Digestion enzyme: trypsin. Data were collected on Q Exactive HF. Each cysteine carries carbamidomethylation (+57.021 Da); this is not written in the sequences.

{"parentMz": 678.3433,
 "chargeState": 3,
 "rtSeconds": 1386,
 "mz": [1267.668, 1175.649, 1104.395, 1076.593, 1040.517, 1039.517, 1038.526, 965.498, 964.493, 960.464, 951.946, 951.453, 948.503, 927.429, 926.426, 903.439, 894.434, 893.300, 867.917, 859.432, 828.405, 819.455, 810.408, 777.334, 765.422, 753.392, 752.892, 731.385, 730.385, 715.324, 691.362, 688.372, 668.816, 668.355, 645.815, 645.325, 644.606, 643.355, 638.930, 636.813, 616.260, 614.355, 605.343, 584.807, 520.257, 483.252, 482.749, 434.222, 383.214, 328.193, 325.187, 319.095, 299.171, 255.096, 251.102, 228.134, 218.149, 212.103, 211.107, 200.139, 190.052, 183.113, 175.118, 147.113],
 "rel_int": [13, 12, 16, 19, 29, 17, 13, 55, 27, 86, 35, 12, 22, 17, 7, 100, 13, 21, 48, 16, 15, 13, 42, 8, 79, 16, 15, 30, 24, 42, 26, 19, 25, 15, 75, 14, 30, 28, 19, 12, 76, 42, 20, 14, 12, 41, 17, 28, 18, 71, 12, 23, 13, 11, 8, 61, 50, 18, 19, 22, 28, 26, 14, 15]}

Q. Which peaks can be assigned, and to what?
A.
147.113,y1+ +K
218.149,y2+ +A
434.222,y4+ +TD
691.362,y7+ +GTV
819.455,y8+ +K
948.503,y9+ +E
1076.593,y10+ +K
1175.649,y11+ +V
688.372,y13++ +AE
752.892,y14++ +E
810.408,y15++ +D
867.917,y16++ +D
903.439,y17++ +A
960.464,y18++ +N
228.134,b2+ +IN
299.171,b3+ +A
894.434,y17-H2O++
951.453,y18-H2O++
951.946,y18-NH3++
211.107,b2-NH3+
200.139,a2+
753.392,y14++ 13C

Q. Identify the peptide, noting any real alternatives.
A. INADDEAEVKEKGTVTDAK, probability 0.90

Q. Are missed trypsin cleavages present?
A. 2, namely after K10 and K12.

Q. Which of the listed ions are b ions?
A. b2 and b3.

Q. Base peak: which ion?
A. The ion y17++ gives the peak at m/z 903.439; it corresponds to the last 17 residues (ADDEAEVKEKGTVTDAK), charge 2+.